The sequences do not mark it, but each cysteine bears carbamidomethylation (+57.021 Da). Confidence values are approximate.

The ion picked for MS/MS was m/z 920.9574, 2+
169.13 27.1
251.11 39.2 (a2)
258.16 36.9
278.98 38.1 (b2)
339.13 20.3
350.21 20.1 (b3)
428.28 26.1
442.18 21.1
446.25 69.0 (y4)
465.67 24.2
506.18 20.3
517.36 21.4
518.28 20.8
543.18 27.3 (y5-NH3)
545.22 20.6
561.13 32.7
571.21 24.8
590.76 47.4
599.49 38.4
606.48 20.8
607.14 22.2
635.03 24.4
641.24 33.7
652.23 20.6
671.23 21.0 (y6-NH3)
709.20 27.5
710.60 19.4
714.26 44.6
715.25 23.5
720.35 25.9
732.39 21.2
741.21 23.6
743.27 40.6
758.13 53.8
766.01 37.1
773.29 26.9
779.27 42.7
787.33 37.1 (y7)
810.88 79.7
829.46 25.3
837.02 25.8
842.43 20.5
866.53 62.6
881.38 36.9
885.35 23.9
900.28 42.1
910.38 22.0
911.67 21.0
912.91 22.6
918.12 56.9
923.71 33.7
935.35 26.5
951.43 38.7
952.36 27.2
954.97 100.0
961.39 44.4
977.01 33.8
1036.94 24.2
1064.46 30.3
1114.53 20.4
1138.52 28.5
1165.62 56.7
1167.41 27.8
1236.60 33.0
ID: DYAANAATIYVQNPTTK
Confidence in the match: 90%
Elemental formula: C81H125N21O28
Theoretical neutral mass: 1839.9003 Da
Precursor mass error: -0.0 ppm
From protein: Xaa-Pro aminopeptidase (Tery_3411, Q10Z13)
Neutral mass: 1839.900 Da
Order taken from the database: D1-Y2, A4-Y10, V11-N13, P14-K17

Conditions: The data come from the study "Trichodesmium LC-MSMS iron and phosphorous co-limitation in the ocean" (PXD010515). This sample is of Trichodesmium erythraeum IMS101 origin. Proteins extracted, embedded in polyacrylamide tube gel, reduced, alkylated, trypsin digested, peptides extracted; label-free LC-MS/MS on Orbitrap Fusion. Digestion enzyme: trypsin. The instrument used was Orbitrap Fusion. Fragment tolerance: 0.5 m/z.